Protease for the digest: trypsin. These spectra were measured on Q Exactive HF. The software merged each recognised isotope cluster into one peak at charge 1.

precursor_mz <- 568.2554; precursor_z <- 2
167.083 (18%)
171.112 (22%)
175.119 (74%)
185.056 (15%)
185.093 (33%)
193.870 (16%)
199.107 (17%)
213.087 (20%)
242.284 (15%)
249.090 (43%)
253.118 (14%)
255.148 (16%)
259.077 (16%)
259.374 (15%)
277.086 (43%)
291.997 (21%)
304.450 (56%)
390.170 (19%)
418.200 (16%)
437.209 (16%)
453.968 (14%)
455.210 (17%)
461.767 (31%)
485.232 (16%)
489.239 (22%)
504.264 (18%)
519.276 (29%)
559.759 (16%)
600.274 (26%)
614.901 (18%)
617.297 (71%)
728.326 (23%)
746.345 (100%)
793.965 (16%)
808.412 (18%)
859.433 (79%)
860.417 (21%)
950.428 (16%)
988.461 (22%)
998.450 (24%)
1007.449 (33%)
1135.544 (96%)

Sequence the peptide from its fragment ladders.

Neutral precursor mass: 1134.496 Da, from m/z 568.2554 at charge 2+.

y ions, from the C-terminus, starting at water plus a proton (19.018):
y1 175.119: +156.101 = R
y3 418.200: +243.081 = possibly D + Q, or E + N, or G + W
y4 489.239: +71.039 = A
y5 617.297: +128.058 = Q
y6 746.345: +129.048 = E
y7 859.433: +113.088 = L/I
y8 988.461: +129.028 = E
Last y ion to whole peptide (MH+): 147.04 = M(+15.99)

b ladder (N-terminus first), start = proton (1.007):
b2 277.086: +276.079 = possibly E + M(+15.99)
b3 390.170: +113.084 = L/I

Partial sequence: M[+15.9949]ELEQA(243.081 Da)R. Any L could be I.

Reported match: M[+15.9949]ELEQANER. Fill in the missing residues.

The gap of 243.081 is NE, calculated 243.086.
Calculated mass 1134.498 Da; observed 1134.496 Da.

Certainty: secure, 99%
Annotation: 175.119 (y1), 418.200 (y3), 489.239 (y4), 617.297 (y5), 746.345 (y6), 859.433 (y7), 988.461 (y8), 277.086 (b2), 390.170 (b3), 600.274 (y5-NH3), 728.326 (y6-H2O), 213.087 (b2-CH4SO), 259.077 (b2-H2O), 249.090 (a2)